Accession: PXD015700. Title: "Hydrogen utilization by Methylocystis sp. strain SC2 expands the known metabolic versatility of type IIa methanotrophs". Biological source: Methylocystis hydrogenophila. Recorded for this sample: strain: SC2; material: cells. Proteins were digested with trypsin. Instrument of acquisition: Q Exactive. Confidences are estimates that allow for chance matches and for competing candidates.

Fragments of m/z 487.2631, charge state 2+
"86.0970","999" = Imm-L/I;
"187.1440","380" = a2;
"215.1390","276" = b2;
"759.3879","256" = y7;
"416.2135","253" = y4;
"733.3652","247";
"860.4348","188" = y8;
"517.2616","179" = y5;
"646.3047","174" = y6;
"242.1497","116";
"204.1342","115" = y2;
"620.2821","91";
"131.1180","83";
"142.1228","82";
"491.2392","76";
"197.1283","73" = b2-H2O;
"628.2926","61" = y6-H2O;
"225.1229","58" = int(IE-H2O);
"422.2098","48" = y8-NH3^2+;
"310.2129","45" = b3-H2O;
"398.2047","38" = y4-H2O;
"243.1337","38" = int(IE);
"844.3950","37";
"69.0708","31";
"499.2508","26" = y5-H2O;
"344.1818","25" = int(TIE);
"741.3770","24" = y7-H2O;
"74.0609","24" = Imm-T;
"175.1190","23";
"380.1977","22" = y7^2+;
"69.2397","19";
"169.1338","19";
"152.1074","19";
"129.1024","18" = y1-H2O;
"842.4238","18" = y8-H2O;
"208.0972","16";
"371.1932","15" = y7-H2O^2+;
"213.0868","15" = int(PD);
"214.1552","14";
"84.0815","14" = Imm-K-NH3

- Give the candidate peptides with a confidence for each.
  1) ITIETPDGK, 0.99

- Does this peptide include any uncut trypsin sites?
  The peptide contains none.

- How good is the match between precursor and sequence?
  Calculated m/z: 487.2637; error: -1.2 ppm.